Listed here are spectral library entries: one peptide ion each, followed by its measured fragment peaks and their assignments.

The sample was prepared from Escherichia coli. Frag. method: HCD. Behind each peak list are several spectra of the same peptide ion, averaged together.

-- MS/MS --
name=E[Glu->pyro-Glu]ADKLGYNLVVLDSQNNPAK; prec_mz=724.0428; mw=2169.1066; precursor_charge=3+
          mz           RA   assignment
--------------------------------------
     104.053            5
     120.081           18
     129.102           18       y1-H2O
     130.086            9       y1-NH3
     136.076           14   Y immonium
     141.066            6
     147.113           17           y1
     155.118            6
     157.133           21
     159.076           14
     169.133            9
     175.119           21
     183.113            6
     185.128           16
     185.165           16
     187.071           32
     197.128            5
     199.144            5
     199.180            5
     200.139           10       y2-H2O
     201.086            7
     212.103           63
     215.138            8
     216.098            5
     217.137            6
     218.151            5           y2
     219.116           31
     226.118            6
     227.103            6
     228.134            7
     229.117            7
     247.110           18
     251.102           11
     258.108            5
     260.197            5
     272.159            7
     297.192            7       y3-H2O
     300.155           59
     311.171            7
     315.202           36           y3
     316.113            7
     325.186           20
     327.166            6
     328.185            5 internal VLD
     343.142            7
     361.153           16
     371.190            5
     374.240            9
     406.172            5
     424.253            5
     426.198            6           b4
     429.246           11           y4
     437.209            7         b8++
     493.750           21         b9++
     505.236            7
     519.253            5
     521.271            7       b5-H2O
     524.218            7
     526.261            5       y5-NH3
     539.282           10           b5
     543.288           18           y5
     570.360           65
     596.302            8           b6
     646.325            5
     652.295           13
     653.304           13
     654.324           15       y6-NH3
     655.337           17
     671.345            7           y6
     683.446           10
     695.369            5
     741.354            7       b7-H2O
     758.378           35           y7
     796.532           10
     799.373           13
     800.373           21
     817.422            6
     855.399            6       b8-H2O
     856.382           26       b8-NH3
     873.406          100           b8
     946.442           14
     947.443           32
     958.494            7           a9
     968.480            9       b9-H2O
     969.467           22       b9-NH3
     982.500            5
     986.490           78           b9
    1067.542            6      b10-H2O
    1068.534           18      b10-NH3
    1076.483           15
    1083.535            5
    1085.557           57          b10
    1147.522           10
    1167.606            5      b11-NH3
    1184.632           12          b11
    1201.692            7
    1262.552           16
    1307.659           15
    1308.655           28
    1333.583            5
Conf.: 98%